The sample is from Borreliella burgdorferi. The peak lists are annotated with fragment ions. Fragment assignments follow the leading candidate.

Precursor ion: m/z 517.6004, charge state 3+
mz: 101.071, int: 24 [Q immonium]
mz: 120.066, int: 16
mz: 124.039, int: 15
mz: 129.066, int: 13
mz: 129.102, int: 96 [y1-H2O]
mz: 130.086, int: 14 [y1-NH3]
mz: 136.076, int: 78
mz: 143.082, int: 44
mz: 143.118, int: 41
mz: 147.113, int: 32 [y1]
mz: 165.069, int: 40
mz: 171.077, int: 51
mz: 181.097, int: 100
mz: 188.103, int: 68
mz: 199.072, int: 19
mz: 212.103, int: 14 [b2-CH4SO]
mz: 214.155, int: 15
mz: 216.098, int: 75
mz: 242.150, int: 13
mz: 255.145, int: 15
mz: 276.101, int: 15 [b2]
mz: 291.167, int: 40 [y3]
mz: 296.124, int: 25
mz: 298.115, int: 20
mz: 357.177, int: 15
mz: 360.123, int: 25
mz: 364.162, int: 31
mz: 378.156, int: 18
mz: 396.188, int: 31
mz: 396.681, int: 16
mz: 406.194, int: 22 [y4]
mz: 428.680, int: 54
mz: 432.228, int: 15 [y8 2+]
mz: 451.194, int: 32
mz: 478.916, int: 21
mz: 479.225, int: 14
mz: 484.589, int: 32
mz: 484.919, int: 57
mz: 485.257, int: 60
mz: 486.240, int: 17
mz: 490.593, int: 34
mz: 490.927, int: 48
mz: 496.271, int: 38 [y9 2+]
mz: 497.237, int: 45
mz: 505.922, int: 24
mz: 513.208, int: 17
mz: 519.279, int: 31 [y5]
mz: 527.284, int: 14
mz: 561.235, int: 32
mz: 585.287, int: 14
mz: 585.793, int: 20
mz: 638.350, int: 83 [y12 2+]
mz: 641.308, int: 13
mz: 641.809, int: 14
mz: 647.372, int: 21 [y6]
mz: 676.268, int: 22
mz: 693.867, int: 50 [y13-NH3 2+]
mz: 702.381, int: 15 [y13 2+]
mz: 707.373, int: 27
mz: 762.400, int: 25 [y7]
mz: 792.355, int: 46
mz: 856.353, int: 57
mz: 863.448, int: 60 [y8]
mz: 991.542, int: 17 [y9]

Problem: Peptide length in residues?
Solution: A total of 14 residues.

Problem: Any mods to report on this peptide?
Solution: Yes. What should be reported: oxidation on M1.

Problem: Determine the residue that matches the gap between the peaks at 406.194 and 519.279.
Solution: A difference of 113.085 is observed; it matches leucine or isoleucine (L/I), residue mass 113.084.

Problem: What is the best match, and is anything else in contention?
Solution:
- M(+15.99)QGNLKTDKLDGSK: almost certain, 99%